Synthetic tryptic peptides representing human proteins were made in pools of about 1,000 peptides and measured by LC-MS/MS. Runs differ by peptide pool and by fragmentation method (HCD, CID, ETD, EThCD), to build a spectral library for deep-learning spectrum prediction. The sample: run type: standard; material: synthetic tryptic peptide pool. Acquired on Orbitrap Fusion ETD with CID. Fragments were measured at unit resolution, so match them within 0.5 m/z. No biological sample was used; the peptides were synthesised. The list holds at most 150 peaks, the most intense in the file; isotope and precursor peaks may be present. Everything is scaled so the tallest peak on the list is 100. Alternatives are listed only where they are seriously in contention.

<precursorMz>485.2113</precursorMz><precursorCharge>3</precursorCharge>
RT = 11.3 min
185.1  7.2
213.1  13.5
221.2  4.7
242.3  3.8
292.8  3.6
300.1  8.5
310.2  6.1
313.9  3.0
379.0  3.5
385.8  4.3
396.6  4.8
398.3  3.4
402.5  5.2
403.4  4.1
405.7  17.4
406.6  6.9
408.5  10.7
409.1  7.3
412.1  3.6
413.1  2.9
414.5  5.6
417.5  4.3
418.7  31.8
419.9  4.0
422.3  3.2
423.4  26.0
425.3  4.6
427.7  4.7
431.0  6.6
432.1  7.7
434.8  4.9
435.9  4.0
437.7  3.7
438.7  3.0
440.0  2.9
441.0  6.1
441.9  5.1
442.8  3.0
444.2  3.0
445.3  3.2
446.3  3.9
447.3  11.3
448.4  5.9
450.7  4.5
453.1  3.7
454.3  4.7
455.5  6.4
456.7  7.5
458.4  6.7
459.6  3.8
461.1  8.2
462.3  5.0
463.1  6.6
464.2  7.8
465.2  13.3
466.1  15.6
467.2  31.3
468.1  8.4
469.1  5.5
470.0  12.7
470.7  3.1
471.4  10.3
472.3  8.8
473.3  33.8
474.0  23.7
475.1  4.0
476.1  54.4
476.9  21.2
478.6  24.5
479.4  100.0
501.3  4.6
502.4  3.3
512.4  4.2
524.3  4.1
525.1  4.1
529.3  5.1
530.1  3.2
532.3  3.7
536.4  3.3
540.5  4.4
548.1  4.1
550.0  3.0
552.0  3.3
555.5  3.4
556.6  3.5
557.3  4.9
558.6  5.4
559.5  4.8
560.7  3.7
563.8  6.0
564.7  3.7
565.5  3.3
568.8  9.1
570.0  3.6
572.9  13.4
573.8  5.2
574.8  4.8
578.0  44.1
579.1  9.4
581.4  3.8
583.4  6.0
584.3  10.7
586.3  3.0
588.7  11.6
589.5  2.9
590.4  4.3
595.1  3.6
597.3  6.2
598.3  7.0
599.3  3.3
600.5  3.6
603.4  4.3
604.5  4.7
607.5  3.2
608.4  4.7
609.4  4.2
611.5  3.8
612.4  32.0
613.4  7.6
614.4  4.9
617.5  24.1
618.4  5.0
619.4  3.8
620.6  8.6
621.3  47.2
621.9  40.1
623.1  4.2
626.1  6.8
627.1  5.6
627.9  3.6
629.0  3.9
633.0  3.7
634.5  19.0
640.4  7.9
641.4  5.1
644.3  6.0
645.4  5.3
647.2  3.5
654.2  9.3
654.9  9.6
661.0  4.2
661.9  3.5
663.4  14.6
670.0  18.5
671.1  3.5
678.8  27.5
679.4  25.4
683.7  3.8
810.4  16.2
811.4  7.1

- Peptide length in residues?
  The peptide has 12 residues.

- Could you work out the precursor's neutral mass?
  1452.612 Da, obtained as 3 × (m/z − 1.00728).

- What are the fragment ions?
  310.2 y2 +YK
447.3 y3 +H
584.3 y4 +H
810.4 y6 +PE
405.7 y6²⁺
578.0 y9²⁺ +PSC(+57.02)
621.3 y10²⁺ +S
678.8 y11²⁺ +D
213.1 b2 +PD
300.1 b3 +S
644.3 b6 +PSC(+57.02)
572.9 b10²⁺
654.2 b11²⁺ +Y
479.4 prec-H2O³⁺
811.4 y6+i

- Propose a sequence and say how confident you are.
  PDSPSC(+57.02)PEHHYK
Confidence: secure
Next best: none found

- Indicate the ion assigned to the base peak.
  For m/z 479.4, the assignment is prec-H2O³⁺: the whole peptide after loss of water.

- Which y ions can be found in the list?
  y2, y3, y4, y6, y9, y10 and y11.

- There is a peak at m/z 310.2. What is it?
  The peak at m/z 310.2 is assigned to y2, which represents the last 2 residues (YK), charge 1+.

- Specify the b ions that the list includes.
  b2, b3, b6, b10 and b11.